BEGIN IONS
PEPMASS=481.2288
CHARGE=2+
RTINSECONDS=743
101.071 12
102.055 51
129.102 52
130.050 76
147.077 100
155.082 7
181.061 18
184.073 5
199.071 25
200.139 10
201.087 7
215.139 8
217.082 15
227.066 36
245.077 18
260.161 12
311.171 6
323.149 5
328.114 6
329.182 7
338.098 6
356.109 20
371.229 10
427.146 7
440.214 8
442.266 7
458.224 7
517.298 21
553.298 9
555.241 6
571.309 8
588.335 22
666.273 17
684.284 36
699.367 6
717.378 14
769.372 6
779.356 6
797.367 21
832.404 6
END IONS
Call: EDEAKELQ [99%]
Modifications: none; Formula: C39H64N10O18; Mass error: +3.2 ppm; Bonds covered: 6 of 7; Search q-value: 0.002; Measured neutral mass: 960.443 Da
Fragment ions:
147.08  y1
130.05  y1-NH3
102.06  a1
684.28  b6-H2O
227.07  b2-H2O
588.34  y5
797.37  b7-H2O
517.30  y4
356.11  b3-H2O
245.08  b2
217.08  a2
717.38  y6
101.07  immonium Q
260.16  y2
200.14  internal AK
371.23  internal KEL
571.31  y5-NH3
458.22  internal EAKE
442.27  internal AKEL
201.09  internal EA
427.15  b4-H2O
329.18  internal EAK
699.37  y6-H2O
555.24  b5-H2O
832.40  y7
311.17  internal EAK-H2O

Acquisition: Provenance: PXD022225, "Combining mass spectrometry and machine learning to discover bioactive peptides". Source species: Mus musculus. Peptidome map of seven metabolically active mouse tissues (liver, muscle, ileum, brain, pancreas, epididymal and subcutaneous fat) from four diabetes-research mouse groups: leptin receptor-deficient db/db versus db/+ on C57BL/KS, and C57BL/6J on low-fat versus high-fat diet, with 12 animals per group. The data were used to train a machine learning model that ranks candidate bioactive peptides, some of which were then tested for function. Sample details: material: brain; strain: C57BL/KS; genotype: Lepr db/+; health: lean control; time: age 15 weeks. Digestion enzyme: none used. Fragmented by HCD.